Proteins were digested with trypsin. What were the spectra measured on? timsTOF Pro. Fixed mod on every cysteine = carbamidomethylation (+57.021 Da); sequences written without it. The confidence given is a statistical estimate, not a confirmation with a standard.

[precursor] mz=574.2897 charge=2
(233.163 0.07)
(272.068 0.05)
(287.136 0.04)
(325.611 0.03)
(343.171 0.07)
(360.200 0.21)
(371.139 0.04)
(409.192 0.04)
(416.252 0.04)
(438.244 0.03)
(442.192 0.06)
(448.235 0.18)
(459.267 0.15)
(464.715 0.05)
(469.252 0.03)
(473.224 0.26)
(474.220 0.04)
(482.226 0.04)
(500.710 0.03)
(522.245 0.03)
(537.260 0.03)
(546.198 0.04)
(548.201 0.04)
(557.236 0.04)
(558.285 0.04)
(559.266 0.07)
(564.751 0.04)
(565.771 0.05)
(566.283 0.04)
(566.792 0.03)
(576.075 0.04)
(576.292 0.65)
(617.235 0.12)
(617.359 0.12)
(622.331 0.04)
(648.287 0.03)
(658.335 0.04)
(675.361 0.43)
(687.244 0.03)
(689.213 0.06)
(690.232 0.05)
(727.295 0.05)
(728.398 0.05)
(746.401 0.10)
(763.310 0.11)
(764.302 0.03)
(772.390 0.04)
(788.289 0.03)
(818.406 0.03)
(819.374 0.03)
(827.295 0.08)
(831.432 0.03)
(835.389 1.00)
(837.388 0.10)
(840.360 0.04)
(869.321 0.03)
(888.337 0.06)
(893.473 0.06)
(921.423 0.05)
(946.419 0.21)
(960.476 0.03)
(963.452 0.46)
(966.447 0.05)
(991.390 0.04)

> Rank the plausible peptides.
ALQCVQCLR
Chance of being right: 99%

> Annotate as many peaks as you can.
448.235 is y3+; 473.224 is b4+; 482.226 is y7++; 558.285 is y4-H2O+; 559.266 is y4-NH3+; 565.771 is parent-NH3++; 576.292 is y4+; 658.335 is y5-NH3+; 675.361 is y5+; 835.389 is y6+; 946.419 is y7-NH3+; 963.452 is y7+